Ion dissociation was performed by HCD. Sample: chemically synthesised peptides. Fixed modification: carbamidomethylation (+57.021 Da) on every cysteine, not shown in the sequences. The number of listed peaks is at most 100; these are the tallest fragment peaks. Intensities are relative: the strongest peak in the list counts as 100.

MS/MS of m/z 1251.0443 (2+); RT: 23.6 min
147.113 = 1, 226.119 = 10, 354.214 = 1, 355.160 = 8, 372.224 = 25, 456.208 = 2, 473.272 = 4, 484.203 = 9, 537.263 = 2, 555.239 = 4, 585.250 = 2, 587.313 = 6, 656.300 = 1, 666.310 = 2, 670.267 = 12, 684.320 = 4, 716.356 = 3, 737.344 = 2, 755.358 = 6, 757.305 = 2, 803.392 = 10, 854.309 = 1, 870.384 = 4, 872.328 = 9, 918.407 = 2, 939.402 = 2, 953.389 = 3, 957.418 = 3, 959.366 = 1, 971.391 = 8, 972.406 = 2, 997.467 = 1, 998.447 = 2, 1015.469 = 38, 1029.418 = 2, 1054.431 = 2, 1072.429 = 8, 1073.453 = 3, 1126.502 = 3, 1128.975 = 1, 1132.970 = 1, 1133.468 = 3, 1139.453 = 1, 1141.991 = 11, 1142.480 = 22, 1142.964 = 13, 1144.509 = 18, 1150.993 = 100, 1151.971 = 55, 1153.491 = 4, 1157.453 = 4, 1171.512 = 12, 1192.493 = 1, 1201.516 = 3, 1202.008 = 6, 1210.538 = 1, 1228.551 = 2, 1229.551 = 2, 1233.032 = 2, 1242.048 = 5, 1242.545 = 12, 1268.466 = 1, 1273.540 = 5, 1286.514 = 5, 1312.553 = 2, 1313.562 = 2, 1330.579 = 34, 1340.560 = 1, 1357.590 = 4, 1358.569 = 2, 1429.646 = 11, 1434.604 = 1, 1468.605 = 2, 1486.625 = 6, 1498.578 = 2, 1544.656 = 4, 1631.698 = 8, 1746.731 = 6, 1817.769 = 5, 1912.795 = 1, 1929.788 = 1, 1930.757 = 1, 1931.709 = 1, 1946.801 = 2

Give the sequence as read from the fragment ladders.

Converting the precursor at m/z 1251.0443 (2+) to neutral mass gives 2500.074 Da.

y series, read from the C-terminus, beginning at water plus a proton (19.018):
y1 147.113: +128.095 = K
y3 372.224: +225.111 = possibly P + Q (order not shown)
y4 473.272: +101.048 = T
y5 587.313: +114.041 = N
y6 716.356: +129.043 = E
y7 803.392: +87.036 = S
y8 918.407: +115.015 = D
y9 1015.469: +97.062 = P
y10 1144.509: +129.040 = E
y11 1273.540: +129.031 = E
y12 1330.579: +57.039 = G
y13 1429.646: +99.067 = V
y14 1544.656: +115.010 = D
y15 1631.698: +87.042 = S
y16 1746.731: +115.033 = D
y17 1817.769: +71.038 = A
y18 1946.801: +129.032 = E
End of the y ladder to MH+: 554.28 = a gap of unknown composition

b ladder, starting at 1.007 for a proton, read from the N-terminus:
b 684.320: +683.313 = a gap of unknown composition
b 755.358: +71.038 = A
b 870.384: +115.026 = D
b 957.418: +87.034 = S
b 1072.429: +115.011 = D
b 1171.512: +99.083 = V
b 1228.551: +57.039 = G
b 1357.590: +129.039 = E
b 1486.625: +129.035 = E

Partial sequence: [554.28 Da]EADSDVGEEPDSENT[225.111 Da]K.

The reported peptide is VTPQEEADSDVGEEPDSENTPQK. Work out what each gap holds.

554.28 Da is VTPQE, whose residues add up to 554.270.
225.111 Da is PQ, whose residues add up to 225.111.
Calculated mass 2500.073 Da; observed 2500.074 Da.

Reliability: 0.99
Annotated peaks: y1 = 147.113 | int. PQ = 226.119 | y3-H2O = 354.214 | int. PQE = 355.160 | y3 = 372.224 | int. TPQE = 456.208 | y4 = 473.272 | int. PQEE = 484.203 | b5-H2O = 537.263 | int. PQEEA = 555.239 | y5 = 587.313 | b6-H2O = 666.310 | int. PQEEAD = 670.267 | b6 = 684.320 | y6 = 716.356 | b7-H2O = 737.344 | b7 = 755.358 | y7 = 803.392 | b8 = 870.384 | y8 = 918.407 | b9-H2O = 939.402 | b9 = 957.418 | y9-H2O = 997.467 | y9-NH3 = 998.447 | y9 = 1015.469 | y19-H2O++ = 1029.418 | b10-H2O = 1054.431 | b10 = 1072.429 | y10-H2O = 1126.502 | y21-H2O++ = 1141.991 | y21-NH3++ = 1142.480 | y10 = 1144.509 | y21++ = 1150.993 | b11-H2O = 1153.491 | b11 = 1171.512 | y22-H2O++ = 1192.493 | y22++ = 1201.516 | y22++ isotope = 1202.008 | b12-H2O = 1210.538 | b12 = 1228.551 | b12 isotope = 1229.551 | p-H2O++ = 1242.048 | p-NH3++ = 1242.545 | y11 = 1273.540 | y12-H2O = 1312.553 | y12-NH3 = 1313.562 | y12 = 1330.579 | b13-NH3 = 1340.560 | b13 = 1357.590 | y13 = 1429.646 | b14-H2O = 1468.605 | b14 = 1486.625 | y14 = 1544.656 | y15 = 1631.698 | y16 = 1746.731 | y17 = 1817.769 | y18-NH3 = 1929.788 | y18 = 1946.801